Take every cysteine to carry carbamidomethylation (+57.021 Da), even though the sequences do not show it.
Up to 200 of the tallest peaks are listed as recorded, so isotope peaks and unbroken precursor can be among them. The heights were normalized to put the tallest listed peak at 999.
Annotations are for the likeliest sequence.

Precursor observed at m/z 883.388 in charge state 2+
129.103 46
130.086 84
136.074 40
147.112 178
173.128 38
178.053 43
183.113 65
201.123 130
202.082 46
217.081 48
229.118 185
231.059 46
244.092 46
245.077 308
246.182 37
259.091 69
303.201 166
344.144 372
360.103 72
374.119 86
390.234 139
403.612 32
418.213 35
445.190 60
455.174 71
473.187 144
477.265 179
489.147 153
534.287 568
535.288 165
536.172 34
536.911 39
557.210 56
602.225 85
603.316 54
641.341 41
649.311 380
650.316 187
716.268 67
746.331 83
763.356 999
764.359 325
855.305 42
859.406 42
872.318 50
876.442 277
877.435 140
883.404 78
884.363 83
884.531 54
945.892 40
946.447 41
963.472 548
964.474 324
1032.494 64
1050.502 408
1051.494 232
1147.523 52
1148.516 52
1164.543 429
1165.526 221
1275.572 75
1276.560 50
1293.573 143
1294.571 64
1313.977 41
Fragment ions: y_1 +K 147.112, y_2 +V 246.182, y_3 +G 303.201, y_4 +S 390.234, y_5 +S 477.265, y_6 +G 534.287, y_7 +N[Deamidated] 649.311, y_8 +N 763.356, y_9 +I 876.442, y_10 +S 963.472, y_11 +S 1050.502, y_12 +N 1164.543, b_2 +LD 229.118, b_3 +D 344.144, b_4 +E 473.187, b_5 +E 602.225, b_6 +N 716.268, y_1-H2O 129.103, y_1-NH3 130.086, y_8-NH3 746.331, y_9-NH3 859.406, y_10-NH3 946.447, y_11-H2O 1032.494, y_12-NH3 1147.523, y_13-H2O 1275.572, y_13-NH3 1276.560, b_4-H2O 455.174, b_8-H2O 872.318, a_2 201.123, a_4 445.190, int NS 202.082, int DE-CO 217.081, int DD 231.059, int EN 244.092, int DE 245.077, int EE 259.091, int DDE 360.103, int DEE 374.119, int DDEE 489.147, y_6 13C 535.288, y_7 13C 650.316, y_8 13C 764.359, y_10 13C 964.474
First choice: LDDEENSSINN[Deamidated]GSSGVK [0.99]
PTMs: deamidation on N11
Chemical formula: C69H112N20O34
Calculated mass: 1764.7650 Da
Explained intensity: 83%
Source protein: Phospholipid-transporting ATPase (atp9b, Q55E09)
Position in protein: 547-563
Protein's organism: Dictyostelium discoideum
Neutral mass: 1764.761 Da
Stretches of unproven order: L1-D2

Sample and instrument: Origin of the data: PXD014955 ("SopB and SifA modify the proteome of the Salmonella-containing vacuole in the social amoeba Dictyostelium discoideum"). Species listed for the study: Dictyostelium discoideum and Salmonella enterica subsp. enterica serovar Typhimurium str. 14028S. The study asks how the Salmonella Typhimurium effectors SopB and SifA remodel the Salmonella-containing vacuole in the amoeba Dictyostelium discoideum. Fractions enriched in the vacuoles were isolated from amoebae infected with wild-type, sopB or sifA bacteria and analysed by gel-fractionated shotgun proteomics. The sample: fraction: gel slice 1. Protease for the digest: trypsin. Spectra were acquired by HCD fragmentation; the instrument was Q Exactive.